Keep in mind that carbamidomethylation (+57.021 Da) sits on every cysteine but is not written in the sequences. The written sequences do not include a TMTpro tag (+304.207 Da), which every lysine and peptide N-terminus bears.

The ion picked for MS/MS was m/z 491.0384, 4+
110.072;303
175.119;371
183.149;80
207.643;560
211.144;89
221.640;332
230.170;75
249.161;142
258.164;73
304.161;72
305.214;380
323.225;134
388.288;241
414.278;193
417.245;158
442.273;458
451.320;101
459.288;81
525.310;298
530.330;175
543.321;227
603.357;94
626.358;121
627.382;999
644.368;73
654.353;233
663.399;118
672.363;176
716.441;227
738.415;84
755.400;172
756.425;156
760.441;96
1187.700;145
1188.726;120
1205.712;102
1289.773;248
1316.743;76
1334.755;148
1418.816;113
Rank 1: HTETKEPLLER, 0.99
Monoisotopic mass: 1960.1239 Da; Precursor mass error: +0.3 ppm; Intensity explained: 78%; Backbone bonds with an ion: 10 of 10; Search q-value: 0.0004; Protein: Protein PRRC2C isoform X1 (PRRC2C, A0A9F5MTV7); Location: 939-949; Species: Python bivittatus; Neutral mass: 1960.124 Da; Order not shown by the fragments: none
Peak assignments:
110.072: immonium H
175.119: y1
183.149: int. PL-CO
211.144: int. PL
221.640: b1²⁺
304.161: y2
305.214: cleaved tag
414.278: a1
417.245: y3
442.273: b1
525.310: b2-H2O
530.330: y4
543.321: b2
603.357: b5²⁺
627.382: y5
644.368: a3
654.353: b3-H2O
663.399: int. ETK
672.363: b3
738.415: y6-H2O
755.400: b4-H2O
756.425: y6
760.441: y10²⁺
1187.700: b5-H2O
1188.726: y7
1205.712: b5
1289.773: y8
1316.743: b6-H2O
1334.755: b6
1418.816: y9

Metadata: Species sampled: Python bivittatus. Recorded for this sample: material: heart ventricle tissue; mixed: pooled feeding timepoints (TMT multiplex). Enzyme used for proteolysis: trypsin. What were the spectra measured on? Q Exactive HF-X. The peak lists were processed by MaxQuant, which moves fragments of known charge to their 1+ m/z.